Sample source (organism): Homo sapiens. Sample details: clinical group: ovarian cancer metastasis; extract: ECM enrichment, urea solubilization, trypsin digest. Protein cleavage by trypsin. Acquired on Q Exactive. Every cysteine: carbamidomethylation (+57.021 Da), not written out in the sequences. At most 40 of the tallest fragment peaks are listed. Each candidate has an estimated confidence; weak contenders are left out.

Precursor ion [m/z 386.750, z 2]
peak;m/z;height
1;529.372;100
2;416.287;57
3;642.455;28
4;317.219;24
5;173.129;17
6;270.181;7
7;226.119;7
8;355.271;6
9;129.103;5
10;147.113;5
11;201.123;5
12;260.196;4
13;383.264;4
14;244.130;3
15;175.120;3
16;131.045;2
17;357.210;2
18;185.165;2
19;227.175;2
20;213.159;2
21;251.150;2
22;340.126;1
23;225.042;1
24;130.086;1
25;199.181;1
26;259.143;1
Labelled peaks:
mz,ion
147.113,y1+
260.196,y2+
317.219,y3+
416.287,y4+
529.372,y5+
642.455,y6+
131.045,b1+
244.130,b2+
357.210,b3+
129.103,y1-H2O+
130.086,y1-NH3+
226.119,b2-H2O+
185.165,internal IV-CO
199.181,internal LI-CO
213.159,internal IV
227.175,internal LI
270.181,internal IVG
383.264,internal LIVG
Call: [Carbamyl]-SLIVGLK
Confidence in the match: strong
PTMs: carbamylation on the N-terminus; Monoisotopic mass: 771.4854 Da; Bonds covered: 6 of 6; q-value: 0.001; From protein: Protein-glutamine gamma-glutamyltransferase 2 (TGM2, P21980); Precursor neutral mass: 771.485 Da; Residues the ladder does not order: none